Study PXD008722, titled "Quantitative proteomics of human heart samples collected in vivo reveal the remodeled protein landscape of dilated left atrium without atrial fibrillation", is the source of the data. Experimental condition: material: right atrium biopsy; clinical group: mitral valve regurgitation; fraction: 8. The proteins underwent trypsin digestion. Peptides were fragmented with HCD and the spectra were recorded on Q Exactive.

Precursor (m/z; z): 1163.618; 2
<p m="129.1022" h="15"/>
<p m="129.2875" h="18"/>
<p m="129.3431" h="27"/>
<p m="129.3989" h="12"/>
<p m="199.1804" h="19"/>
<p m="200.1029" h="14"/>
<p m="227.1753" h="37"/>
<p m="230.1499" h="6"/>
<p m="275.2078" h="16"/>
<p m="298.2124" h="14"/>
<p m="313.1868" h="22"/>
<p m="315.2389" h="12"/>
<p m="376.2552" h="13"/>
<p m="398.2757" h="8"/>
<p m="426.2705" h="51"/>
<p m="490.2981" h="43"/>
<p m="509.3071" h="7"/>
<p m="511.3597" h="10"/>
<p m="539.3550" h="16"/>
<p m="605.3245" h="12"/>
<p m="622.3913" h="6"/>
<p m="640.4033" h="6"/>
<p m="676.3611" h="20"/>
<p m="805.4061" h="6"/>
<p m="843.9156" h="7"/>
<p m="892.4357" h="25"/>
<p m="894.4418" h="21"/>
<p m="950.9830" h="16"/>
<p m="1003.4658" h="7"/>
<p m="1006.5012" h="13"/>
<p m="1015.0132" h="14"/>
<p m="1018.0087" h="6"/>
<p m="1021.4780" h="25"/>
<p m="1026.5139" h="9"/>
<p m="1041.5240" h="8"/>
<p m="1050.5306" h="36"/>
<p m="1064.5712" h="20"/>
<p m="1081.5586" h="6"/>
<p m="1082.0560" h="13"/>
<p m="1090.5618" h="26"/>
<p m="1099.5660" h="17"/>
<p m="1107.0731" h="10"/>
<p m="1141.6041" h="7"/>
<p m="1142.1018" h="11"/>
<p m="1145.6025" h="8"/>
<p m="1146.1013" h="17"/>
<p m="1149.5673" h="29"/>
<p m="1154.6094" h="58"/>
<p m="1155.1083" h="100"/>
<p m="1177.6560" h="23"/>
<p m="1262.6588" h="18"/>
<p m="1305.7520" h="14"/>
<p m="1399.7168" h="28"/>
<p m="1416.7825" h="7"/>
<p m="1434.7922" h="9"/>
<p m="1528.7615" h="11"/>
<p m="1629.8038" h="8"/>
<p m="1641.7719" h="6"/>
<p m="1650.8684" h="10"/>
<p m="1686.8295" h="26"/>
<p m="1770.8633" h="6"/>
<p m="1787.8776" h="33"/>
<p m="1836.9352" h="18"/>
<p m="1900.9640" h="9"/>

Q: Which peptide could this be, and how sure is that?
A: ILAQITGTEHLKESEADNTKK
Confidence: secure

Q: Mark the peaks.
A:
| m/z | ion |
|---|---|
| 275.2078 | y2 |
| 376.2552 | y3 |
| 490.2981 | y4 |
| 605.3245 | y5 |
| 676.3611 | y6 |
| 805.4061 | y7 |
| 892.4357 | y8 |
| 1021.4780 | y9 |
| 1149.5673 | y10 |
| 1262.6588 | y11 |
| 1399.7168 | y12 |
| 1528.7615 | y13 |
| 1629.8038 | y14 |
| 1686.8295 | y15 |
| 843.9156 | y15²⁺ |
| 1787.8776 | y16 |
| 894.4418 | y16²⁺ |
| 1900.9640 | y17 |
| 950.9830 | y17²⁺ |
| 1015.0132 | y18²⁺ |
| 1050.5306 | y19²⁺ |
| 1107.0731 | y20²⁺ |
| 227.1753 | b2 |
| 298.2124 | b3 |
| 426.2705 | b4 |
| 539.3550 | b5 |
| 640.4033 | b6 |
| 1064.5712 | b10 |
| 1177.6560 | b11 |
| 1305.7520 | b12 |
| 1434.7922 | b13 |
| 1650.8684 | b15 |
| 1836.9352 | b17 |
| 1026.5139 | b19²⁺ |
| 1090.5618 | b20²⁺ |
| 129.1022 | y1-H2O |
| 1003.4658 | y9-H2O |
| 1770.8633 | y16-NH3 |
| 1006.5012 | y18-NH3²⁺ |
| 1041.5240 | y19-H2O²⁺ |
| 622.3913 | b6-H2O |
| 1416.7825 | b13-H2O |
| 1018.0087 | b19-NH3²⁺ |
| 1081.5586 | b20-H2O²⁺ |
| 1082.0560 | b20-NH3²⁺ |
| 199.1804 | a2 |
| 398.2757 | a4 |
| 511.3597 | a5 |
| 1154.6094 | parent-H2O²⁺ |
| 1155.1083 | parent-NH3²⁺ |
| 200.1029 | int AQ |
| 230.1499 | int TK |
| 313.1868 | int LAQ |